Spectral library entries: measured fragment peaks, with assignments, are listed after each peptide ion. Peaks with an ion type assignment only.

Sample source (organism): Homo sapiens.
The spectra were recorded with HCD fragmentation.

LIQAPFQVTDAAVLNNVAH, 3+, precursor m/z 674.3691
110.072 | 367 imm(H)
120.082 | 316 imm(F)
156.078 | 813 y(1)
199.182 | 999 a(2)
200.104 | 164 int(QA)
209.105 | 230 y(2)-H2O
217.083 | 264 int(TD)
217.135 | 262 int(PF-CO)
227.115 | 716 y(2)
227.177 | 393 b(2)
228.136 | 161 int(QV)
229.095 | 247 int(NN)
242.151 | 192 int(IQ)
245.129 | 218 int(PF)
288.121 | 202 int(TDA)
313.189 | 211 int(IQA)
326.184 | 160 y(3)
328.164 | 391 int(NNV)
342.180 | 160 int(LNN)
355.236 | 517 b(3)
373.189 | 910 int(PFQ)
399.202 | 233 int(NNVA)
426.273 | 376 b(4)
440.226 | 220 y(4)
441.249 | 145 int(VLNN)
472.259 | 266 int(PFQV)
537.244 | 157 y(5)-NH3
554.271 | 860 y(5)
667.356 | 985 y(6)
688.333 | 350 int(PFQVTD)
766.424 | 438 y(7)
798.455 | 311 b(7)
837.462 | 259 y(8)
897.523 | 126 b(8)
Match probability: 0.99

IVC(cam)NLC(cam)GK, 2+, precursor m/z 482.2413
72.082 | 415 imm(V)
84.082 | 42 imm(K-NH3)
86.097 | 999 imm(L/I)
129.102 | 105 y(1)-H2O
130.087 | 22 y(1)-NH3
133.043 | 36 imm(C(cam))
147.113 | 27 y(1)
185.165 | 621 a(2)
204.135 | 42 y(2)
213.160 | 139 b(2)
275.081 | 30 int(C(cam)N)
364.164 | 113 y(3)
388.164 | 100 int(C(cam)NL)
477.250 | 76 y(4)
591.291 | 86 y(5)
734.293 | 35 y(6)-NH3
751.324 | 351 y(6)
850.389 | 103 y(7)
Match probability: 0.99

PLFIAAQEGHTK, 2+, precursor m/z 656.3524
129.102 | 44 y(1)-H2O
183.148 | 734 a(2)
211.143 | 877 b(2)
233.164 | 76 int(LF-CO)
248.160 | 42 y(2)
261.159 | 92 int(LF)
358.211 | 777 b(3)
442.238 | 85 y(4)
443.300 | 154 a(4)
471.295 | 82 b(4)
542.340 | 55 b(5)
551.289 | 53 y(10)++
551.786 | 63 y(10)++ 13C
571.284 | 48 y(5)
647.350 | 90 precursor-H2O++
682.315 | 56 y(6)-NH3
699.340 | 65 y(6)
770.378 | 410 y(7)
823.404 | 80 y(8)-H2O
841.411 | 999 y(8)
936.502 | 69 y(9)-H2O
937.477 | 56 y(9)-NH3
954.502 | 594 y(9)
1101.566 | 693 y(10)
1214.650 | 65 y(11)
Match probability: 0.99

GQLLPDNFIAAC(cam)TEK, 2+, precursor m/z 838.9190
120.081 | 109 imm(F)
129.103 | 63 y(1)-H2O
147.113 | 48 y(1)
169.061 | 64 b(2)-NH3
186.087 | 731 b(2)
299.171 | 804 b(3)
384.261 | 49 a(4)
412.255 | 51 b(4)
474.198 | 64 int(PDNF)
537.232 | 97 y(4)
608.271 | 127 y(5)
633.291 | 91 y(11)++
658.317 | 53 int(PDNFIA)
679.309 | 224 y(6)
689.839 | 51 y(12)++
792.392 | 124 y(7)
939.466 | 56 y(8)
1053.509 | 57 y(9)
1168.537 | 51 y(10)
1265.583 | 999 y(11)
1378.661 | 75 y(12)
Match probability: 0.99

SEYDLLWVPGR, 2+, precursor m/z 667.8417
102.055 | 80 imm(E)
136.076 | 449 imm(Y)
159.091 | 72 imm(W)
175.119 | 190 y(1)
189.087 | 270 a(2)
217.082 | 559 b(2)
312.166 | 195 y(3)-NH3
329.193 | 881 y(3)
342.205 | 57 int(DLL)
428.262 | 555 y(4)
495.171 | 197 b(4)
614.341 | 999 y(5)
727.424 | 667 y(6)
840.503 | 214 y(7)
955.537 | 256 y(8)
1118.593 | 187 y(9)
Match probability: 0.99

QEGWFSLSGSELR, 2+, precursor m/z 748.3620
120.081 | 999 imm(F)
159.092 | 364 imm(W)
173.128 | 155 int(SL-CO)
175.119 | 379 y(1)
201.123 | 159 int(SL)
230.113 | 209 a(2)
240.097 | 127 b(2)-H2O
258.107 | 350 b(2)
288.203 | 172 y(2)
315.129 | 201 b(3)
484.181 | 264 b(4)-NH3
561.299 | 208 y(5)
648.334 | 464 y(6)
739.355 | 967 precursor-H2O++
761.408 | 291 y(7)
848.444 | 834 y(8)
995.514 | 969 y(9)
1238.614 | 402 y(11)
Match probability: 0.99